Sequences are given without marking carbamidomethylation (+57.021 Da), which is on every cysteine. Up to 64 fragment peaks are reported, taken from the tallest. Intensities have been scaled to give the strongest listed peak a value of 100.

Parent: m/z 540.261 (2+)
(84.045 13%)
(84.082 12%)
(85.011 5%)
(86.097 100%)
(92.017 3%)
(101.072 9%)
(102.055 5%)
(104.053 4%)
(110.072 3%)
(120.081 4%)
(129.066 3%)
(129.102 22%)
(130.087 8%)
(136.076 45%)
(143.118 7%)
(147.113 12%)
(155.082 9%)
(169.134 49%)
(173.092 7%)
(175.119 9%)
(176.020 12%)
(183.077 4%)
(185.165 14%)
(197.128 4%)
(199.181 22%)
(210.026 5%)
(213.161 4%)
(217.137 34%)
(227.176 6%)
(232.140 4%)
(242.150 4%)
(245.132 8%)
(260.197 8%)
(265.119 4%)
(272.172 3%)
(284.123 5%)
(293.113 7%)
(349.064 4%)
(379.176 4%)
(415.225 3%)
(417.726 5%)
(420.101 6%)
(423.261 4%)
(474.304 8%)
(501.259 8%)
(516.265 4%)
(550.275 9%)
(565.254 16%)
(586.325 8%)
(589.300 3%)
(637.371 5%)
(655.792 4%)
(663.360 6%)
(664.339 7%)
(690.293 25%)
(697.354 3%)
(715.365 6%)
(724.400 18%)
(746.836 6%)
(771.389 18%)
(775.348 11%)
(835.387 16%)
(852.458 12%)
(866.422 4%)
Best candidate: EAYEYYLK with an M+1 precursor, good, 85%; else LMGNVWM[+15.9949]GR, speculative, 10%
Chemical formula: C52H71N9O16
Cleavages seen: 5 of 7
Neutral mass: 1078.507 Da (M+1 peak)
Residues the ladder does not order: E1-Y3
Fragment annotation, taking the likeliest candidate: {"84.045": "imm E-H2O", "84.082": "imm K-NH3", "86.097": "imm L/I", "102.055": "a1", "129.102": "y1-H2O", "130.087": "y1-NH3", "136.076": "imm Y", "147.113": "y1", "173.092": "a2", "183.077": "b2-H2O", "260.197": "y2", "423.261": "y3", "586.325": "y4", "697.354": "y5-H2O", "715.365": "y5"}
Looks chimeric with: ILQSYSLVR [z=2] - y1 175.119, b2 227.176, y4 474.304, y5 637.371, y6 724.400, y7 852.458

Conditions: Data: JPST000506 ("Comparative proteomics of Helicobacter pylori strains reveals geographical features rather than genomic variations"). Experimental condition: organism: Helicobacter pylori. Peptides were generated by digestion with trypsin.